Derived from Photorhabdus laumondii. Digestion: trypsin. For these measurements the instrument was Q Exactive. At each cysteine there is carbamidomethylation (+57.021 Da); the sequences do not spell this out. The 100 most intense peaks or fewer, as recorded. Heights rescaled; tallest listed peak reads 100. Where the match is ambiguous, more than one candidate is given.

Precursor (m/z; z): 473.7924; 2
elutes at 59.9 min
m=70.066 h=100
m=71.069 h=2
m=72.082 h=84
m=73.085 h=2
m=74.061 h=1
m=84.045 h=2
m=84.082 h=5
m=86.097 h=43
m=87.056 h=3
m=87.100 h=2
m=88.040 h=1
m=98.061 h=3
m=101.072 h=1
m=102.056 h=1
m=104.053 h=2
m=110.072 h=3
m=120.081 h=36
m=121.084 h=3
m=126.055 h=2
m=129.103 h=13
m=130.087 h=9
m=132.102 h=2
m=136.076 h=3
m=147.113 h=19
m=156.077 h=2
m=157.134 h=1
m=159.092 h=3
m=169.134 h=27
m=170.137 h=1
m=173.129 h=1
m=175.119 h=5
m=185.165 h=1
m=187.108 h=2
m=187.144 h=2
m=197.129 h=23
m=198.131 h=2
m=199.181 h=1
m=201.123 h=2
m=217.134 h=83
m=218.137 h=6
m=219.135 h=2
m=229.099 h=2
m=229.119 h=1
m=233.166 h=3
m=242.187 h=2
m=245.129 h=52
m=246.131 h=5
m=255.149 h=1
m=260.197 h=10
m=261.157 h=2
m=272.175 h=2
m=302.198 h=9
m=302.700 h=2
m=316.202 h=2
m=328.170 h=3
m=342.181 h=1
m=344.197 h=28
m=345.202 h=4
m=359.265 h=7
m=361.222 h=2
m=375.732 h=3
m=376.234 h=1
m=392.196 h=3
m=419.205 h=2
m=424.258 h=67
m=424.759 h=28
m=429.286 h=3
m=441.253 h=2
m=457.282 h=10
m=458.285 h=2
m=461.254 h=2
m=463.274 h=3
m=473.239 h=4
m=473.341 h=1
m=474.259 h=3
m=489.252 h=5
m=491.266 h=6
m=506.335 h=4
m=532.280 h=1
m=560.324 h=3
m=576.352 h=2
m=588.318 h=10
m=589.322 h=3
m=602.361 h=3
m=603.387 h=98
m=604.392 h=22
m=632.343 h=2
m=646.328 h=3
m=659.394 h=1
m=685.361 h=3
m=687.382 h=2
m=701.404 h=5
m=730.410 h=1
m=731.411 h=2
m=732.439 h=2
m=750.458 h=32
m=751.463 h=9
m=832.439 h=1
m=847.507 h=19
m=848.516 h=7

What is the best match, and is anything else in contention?
VPFPFVIK
Estimated confidence: fairly high, 90%
Could also be: none

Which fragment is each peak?
70.066: imm. P
71.069: imm. P isotope
72.082: imm. V
73.085: imm. V isotope
84.082: imm. K-NH3
86.097: imm. L/I
87.100: imm. L/I isotope
120.081: imm. F
121.084: imm. F isotope
129.103: y1-H2O
130.087: y1-NH3
147.113: y1
169.134: a2
170.137: a2 isotope
197.129: b2
198.131: b2 isotope
217.134: internal PF-CO
218.137: internal PF-CO isotope
242.187: y2-H2O
245.129: internal PF
246.131: internal PF isotope
260.197: y2
302.198: y5++
302.700: y5++ isotope
316.202: a3
342.181: internal PFP
344.197: b3
345.202: b3 isotope
359.265: y3
375.732: y6++
376.234: y6++ isotope
392.196: internal FPF
424.258: y7++
424.759: y7++ isotope
441.253: b4
457.282: internal PFVI
458.285: internal PFVI isotope
489.252: internal PFPF
491.266: internal FPFV
506.335: y4
560.324: a5
588.318: b5
589.322: b5 isotope
603.387: y5
604.392: y5 isotope
659.394: a6
687.382: b6
701.404: internal PFPFVI
750.458: y6
751.463: y6 isotope
847.507: y7
848.516: y7 isotope

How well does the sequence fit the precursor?
m/z (calc) = 473.7917; error = +1.6 ppm.

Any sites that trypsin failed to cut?
The peptide contains none.